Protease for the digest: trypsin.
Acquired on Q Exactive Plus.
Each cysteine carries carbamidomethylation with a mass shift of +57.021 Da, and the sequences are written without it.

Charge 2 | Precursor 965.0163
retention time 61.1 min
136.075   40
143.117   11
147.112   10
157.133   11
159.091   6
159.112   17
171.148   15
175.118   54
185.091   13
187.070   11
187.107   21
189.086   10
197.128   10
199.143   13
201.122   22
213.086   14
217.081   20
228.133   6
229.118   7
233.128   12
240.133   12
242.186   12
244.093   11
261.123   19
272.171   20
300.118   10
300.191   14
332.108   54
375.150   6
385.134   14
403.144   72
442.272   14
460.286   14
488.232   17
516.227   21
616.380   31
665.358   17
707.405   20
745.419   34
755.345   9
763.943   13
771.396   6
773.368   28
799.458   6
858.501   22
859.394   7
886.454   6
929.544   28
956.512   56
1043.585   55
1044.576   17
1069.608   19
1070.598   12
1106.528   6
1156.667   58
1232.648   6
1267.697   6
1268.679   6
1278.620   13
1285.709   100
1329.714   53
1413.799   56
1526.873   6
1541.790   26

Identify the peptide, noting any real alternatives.
1) SEDALKELNAIEGVTAIR: confident, 99%

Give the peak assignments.
175.118 -> y1, 460.286 -> y4, 616.380 -> y6, 745.419 -> y7, 858.501 -> y8, 929.544 -> y9, 1043.585 -> y10, 1156.667 -> y11, 1285.709 -> y12, 1413.799 -> y13, 707.405 -> y13^2, 1526.873 -> y14, 763.943 -> y14^2, 799.458 -> y15^2, 217.081 -> b2, 332.108 -> b3, 403.144 -> b4, 516.227 -> b5, 773.368 -> b7, 886.454 -> b8, 442.272 -> y4-H2O, 1267.697 -> y12-H2O, 1268.679 -> y12-NH3, 385.134 -> b4-H2O, 755.345 -> b7-H2O, 189.086 -> a2, 375.150 -> a4, 488.232 -> a5, 956.512 -> precursor-NH3^2, 187.070 -> internal-DA, 201.122 -> internal-VT, 228.133 -> internal-LN, 242.186 -> internal-LK

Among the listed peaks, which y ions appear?
y1, y4, y6, y7, y8, y9, y10, y11, y12, y13, y14 and y15.

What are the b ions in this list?
b2, b3, b4, b5, b7 and b8.